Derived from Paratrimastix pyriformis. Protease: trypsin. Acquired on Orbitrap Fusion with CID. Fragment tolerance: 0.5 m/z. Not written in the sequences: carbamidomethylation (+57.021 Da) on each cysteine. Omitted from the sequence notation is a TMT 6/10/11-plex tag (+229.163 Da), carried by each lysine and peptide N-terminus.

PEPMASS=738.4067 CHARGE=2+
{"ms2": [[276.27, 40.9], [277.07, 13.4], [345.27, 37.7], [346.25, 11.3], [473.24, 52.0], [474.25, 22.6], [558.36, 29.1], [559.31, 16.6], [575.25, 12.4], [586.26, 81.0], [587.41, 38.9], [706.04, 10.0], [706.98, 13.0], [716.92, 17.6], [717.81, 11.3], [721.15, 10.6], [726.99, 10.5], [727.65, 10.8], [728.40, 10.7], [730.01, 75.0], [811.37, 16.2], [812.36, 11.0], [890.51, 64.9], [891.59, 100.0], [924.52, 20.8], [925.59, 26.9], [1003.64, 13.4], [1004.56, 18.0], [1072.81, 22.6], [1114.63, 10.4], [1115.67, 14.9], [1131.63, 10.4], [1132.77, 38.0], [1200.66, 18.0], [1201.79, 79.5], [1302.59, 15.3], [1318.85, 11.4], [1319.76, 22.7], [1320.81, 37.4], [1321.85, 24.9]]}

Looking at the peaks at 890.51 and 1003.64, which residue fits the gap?
The spacing comes out at 113.13. That corresponds to leucine or isoleucine (L/I), residue mass 113.08.

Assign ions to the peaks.
y2 at 276.27; y8 at 890.51; y9 at 1003.64; y10 at 1131.63; b1 at 345.27; b2 at 473.24; b3 at 586.26; b6 at 811.37; b7 at 924.52; b9 at 1200.66; y10-NH3 at 1114.63; a3 at 558.36; b2 M+1 at 474.25; b3 M+1 at 587.41; b6 M+1 at 812.36

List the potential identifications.
  DQLPAGLFETR [firm, 99%]

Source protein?
Ribokinase (PAPYR_3661, A0ABQ8URC1), residues 328 to 338.

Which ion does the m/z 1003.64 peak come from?
Identity of m/z 1003.64: y9 - the last 9 residues (LPAGLFETR), charge 1+.

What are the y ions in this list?
y2, y8, y9 and y10.

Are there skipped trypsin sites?
No missed sites.